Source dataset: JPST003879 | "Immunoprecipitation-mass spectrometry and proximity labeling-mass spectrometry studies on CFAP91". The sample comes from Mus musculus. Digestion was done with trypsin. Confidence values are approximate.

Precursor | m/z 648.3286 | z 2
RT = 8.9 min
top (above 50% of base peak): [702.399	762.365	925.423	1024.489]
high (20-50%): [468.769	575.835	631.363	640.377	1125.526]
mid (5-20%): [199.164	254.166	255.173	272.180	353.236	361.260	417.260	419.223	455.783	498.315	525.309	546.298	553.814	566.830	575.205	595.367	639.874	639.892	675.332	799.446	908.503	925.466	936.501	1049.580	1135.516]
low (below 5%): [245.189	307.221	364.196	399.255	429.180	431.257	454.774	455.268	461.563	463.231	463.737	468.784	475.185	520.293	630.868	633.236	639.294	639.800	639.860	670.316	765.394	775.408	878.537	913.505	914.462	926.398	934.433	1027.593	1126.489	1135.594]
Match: [+57.0215]-LTVYSEEELR
Estimated probability: 80%
Precursor neutral mass: 1294.643 Da
Annotation: [(546.298, "y4"), (675.332, "y5"), (762.365, "y6"), (925.423, "y7"), (1024.489, "y8"), (1125.526, "y9")]